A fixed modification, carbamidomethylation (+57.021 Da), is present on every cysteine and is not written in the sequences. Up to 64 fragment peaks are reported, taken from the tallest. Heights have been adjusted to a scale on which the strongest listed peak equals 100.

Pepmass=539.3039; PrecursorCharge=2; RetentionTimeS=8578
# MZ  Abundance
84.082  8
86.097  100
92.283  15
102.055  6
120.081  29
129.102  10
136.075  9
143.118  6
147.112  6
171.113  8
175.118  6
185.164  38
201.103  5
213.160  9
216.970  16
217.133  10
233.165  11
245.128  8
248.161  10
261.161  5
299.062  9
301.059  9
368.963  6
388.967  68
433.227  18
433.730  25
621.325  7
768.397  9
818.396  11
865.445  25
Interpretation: LVPFMLETK (very high, 99%)
Chemical formula: C51H84N10O13S | Explained intensity: 58% | Cleavages seen: 5 of 8 | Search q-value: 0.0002 | Stretches of unproven order: L1-V2, M5-E7
Peak annotations:
Imm-K-17: 84.082
Imm-L/I: 86.097
Imm-E: 102.055
Imm-F: 120.081
y1-18: 129.102
y1: 147.112
a2: 185.164
b2: 213.160
int. PF-28: 217.133
int. PF: 245.128
y2: 248.161
y7^2: 433.227
y5: 621.325
y6: 768.397
y7: 865.445

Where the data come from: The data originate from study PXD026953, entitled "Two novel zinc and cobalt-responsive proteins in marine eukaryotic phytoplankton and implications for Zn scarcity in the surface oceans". Recorded for this sample: organism: Thalassiosira pseudonana; strain: CCMP1335; material: whole cells; treatment: zinc added (no cobalt); time: log phase; medium: EDTA-buffered trace metal seawater medium. Digestion of the proteins employed trypsin. Instrument for these spectra: Q Exactive.